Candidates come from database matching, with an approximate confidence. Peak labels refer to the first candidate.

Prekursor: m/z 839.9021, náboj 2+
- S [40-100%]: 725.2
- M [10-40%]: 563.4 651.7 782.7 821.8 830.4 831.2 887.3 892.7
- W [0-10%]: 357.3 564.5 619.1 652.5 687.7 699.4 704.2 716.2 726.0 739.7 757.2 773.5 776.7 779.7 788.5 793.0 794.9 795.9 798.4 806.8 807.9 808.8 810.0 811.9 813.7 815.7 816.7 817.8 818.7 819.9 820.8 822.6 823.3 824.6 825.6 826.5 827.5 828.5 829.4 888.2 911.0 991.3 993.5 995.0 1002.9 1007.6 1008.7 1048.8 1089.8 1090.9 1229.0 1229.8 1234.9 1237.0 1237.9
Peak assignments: 357.3 -> y3, 687.7 -> y6, 816.7 -> y7, 1002.9 -> y8, 1089.8 -> y9, 1237.0 -> y10, 725.2 -> y12^2, 782.7 -> y13^2, 831.2 -> p-H2O^2, 1090.9 -> y9+i, 1237.9 -> y10+i
Likeliest peptide: DDPDFSWETTKPLK [99%]
PTMs: none
Precursor error: +0.6 ppm
Backbone bonds with an ion: 8 of 13
Neutral mass: 1677.790 Da

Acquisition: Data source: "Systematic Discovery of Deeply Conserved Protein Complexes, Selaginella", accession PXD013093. The sample material stems from Selaginella moellendorffii. Experimental condition: run type: fraction series; material: green tissue; extract: native protein extract, size exclusion chromatography; fraction: SEC fraction 20. Cleaved with trypsin. Source instrument: Orbitrap Fusion Lumos. The fragment scans are low resolution (about ±0.5 m/z).